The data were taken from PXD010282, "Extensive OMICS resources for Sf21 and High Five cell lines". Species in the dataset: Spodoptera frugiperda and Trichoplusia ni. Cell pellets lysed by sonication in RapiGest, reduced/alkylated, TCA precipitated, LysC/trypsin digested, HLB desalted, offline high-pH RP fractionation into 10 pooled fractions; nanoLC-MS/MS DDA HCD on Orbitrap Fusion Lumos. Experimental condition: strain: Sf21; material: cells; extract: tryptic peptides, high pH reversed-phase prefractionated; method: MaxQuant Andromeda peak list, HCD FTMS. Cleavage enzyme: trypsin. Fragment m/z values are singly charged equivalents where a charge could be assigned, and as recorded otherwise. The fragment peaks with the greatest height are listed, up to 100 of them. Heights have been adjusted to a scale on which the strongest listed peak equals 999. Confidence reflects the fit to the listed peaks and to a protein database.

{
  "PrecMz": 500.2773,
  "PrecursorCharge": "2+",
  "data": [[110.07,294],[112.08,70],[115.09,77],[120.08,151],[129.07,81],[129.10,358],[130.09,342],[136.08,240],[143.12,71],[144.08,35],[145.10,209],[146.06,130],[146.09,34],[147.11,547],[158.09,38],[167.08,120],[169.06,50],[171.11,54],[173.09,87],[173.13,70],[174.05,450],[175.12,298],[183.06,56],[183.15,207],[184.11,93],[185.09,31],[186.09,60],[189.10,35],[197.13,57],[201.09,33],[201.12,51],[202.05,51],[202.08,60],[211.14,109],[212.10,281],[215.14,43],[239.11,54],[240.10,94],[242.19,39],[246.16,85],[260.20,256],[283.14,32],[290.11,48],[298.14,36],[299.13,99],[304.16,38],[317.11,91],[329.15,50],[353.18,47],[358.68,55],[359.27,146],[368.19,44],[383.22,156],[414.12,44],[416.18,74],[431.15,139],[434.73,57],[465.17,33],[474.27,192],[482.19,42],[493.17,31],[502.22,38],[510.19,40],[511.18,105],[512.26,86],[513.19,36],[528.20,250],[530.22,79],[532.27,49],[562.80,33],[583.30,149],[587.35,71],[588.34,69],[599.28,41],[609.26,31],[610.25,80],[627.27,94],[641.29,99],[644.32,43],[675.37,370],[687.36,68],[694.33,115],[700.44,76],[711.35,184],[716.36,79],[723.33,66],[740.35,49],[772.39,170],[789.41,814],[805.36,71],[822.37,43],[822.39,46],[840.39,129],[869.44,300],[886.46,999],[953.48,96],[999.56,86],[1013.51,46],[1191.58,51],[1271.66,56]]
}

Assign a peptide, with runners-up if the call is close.
LPNSNDVLK, very strong, 99%

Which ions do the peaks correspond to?
129.10 y1-H2O, 130.09 y1-NH3, 147.11 y1, 183.15 a2, 211.14 b2, 242.19 y2-H2O, 260.20 y2, 317.11 internal SND, 329.15 internal NDV, 359.27 y3, 416.18 internal SNDV, 431.15 internal NSND, 434.73 y8-H2O++, 528.20 internal PNSND, 627.27 internal PNSNDV, 641.29 b6, 675.37 y6, 723.33 b7-NH3, 740.35 b7, 772.39 y7-NH3, 789.41 y7, 869.44 y8-NH3, 886.46 y8

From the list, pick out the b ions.
b2, b6 and b7.

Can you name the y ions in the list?
y1, y2, y3, y6, y7 and y8.

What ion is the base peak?
Identity of m/z 886.46: y8 - the last 8 residues (PNSNDVLK), charge 1+.

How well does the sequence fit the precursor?
By calculation the m/z is 500.2771, which means an error of +0.4 ppm.